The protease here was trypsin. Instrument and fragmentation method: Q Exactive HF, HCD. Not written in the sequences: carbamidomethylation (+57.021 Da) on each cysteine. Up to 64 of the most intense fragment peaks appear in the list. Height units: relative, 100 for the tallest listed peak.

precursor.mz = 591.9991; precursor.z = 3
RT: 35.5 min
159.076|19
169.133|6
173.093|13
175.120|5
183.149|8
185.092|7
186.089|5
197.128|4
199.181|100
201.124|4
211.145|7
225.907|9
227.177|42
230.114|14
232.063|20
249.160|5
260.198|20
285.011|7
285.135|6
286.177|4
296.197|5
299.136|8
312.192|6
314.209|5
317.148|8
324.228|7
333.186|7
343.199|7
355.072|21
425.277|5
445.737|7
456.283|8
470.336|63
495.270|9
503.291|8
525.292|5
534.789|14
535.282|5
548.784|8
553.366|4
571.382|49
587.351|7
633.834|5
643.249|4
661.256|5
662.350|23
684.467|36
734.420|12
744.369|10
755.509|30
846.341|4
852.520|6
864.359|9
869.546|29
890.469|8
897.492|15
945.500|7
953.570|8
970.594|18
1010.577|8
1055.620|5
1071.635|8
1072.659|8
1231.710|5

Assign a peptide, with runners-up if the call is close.
- IISAASCTTNAITPILK	near certain, 99%

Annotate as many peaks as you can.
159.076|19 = int SA
169.133|6 = unassigned
173.093|13 = unassigned
175.120|5 = unassigned
183.149|8 = int PI-28
185.092|7 = unassigned
186.089|5 = int NA
197.128|4 = unassigned
199.181|100 = a2
201.124|4 = int IS
211.145|7 = int PI
225.907|9 = unassigned
227.177|42 = b2
230.114|14 = int SAA
232.063|20 = unassigned
249.160|5 = unassigned
260.198|20 = y2
285.011|7 = unassigned
285.135|6 = unassigned
286.177|4 = int AIT
296.197|5 = b3-18
299.136|8 = int TTN-18
312.192|6 = int ITP
314.209|5 = b3
317.148|8 = int TTN
324.228|7 = int PIL
333.186|7 = unassigned
343.199|7 = int ISAA
355.072|21 = unassigned
425.277|5 = int ITPI
445.737|7 = unassigned
456.283|8 = b5
470.336|63 = y4
495.270|9 = unassigned
503.291|8 = unassigned
525.292|5 = unassigned
534.789|14 = unassigned
535.282|5 = unassigned
548.784|8 = unassigned
553.366|4 = y5-18
571.382|49 = y5
587.351|7 = unassigned
633.834|5 = unassigned
643.249|4 = unassigned
661.256|5 = unassigned
662.350|23 = unassigned
684.467|36 = y6
734.420|12 = unassigned
744.369|10 = unassigned
755.509|30 = y7
846.341|4 = unassigned
852.520|6 = y8-17
864.359|9 = unassigned
869.546|29 = y8
890.469|8 = unassigned
897.492|15 = unassigned
945.500|7 = unassigned
953.570|8 = y9-17
970.594|18 = y9
1010.577|8 = unassigned
1055.620|5 = unassigned
1071.635|8 = y10
1072.659|8 = unassigned
1231.710|5 = unassigned

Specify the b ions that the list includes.
b2, b3 and b5.

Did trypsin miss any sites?
Missed cleavages: none.

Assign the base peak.
It is a2 at m/z 199.181: the first 2 residues (II), charge 1+, minus CO.

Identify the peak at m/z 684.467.
The ion y6 gives the peak at m/z 684.467; it corresponds to the last 6 residues (ITPILK), charge 1+.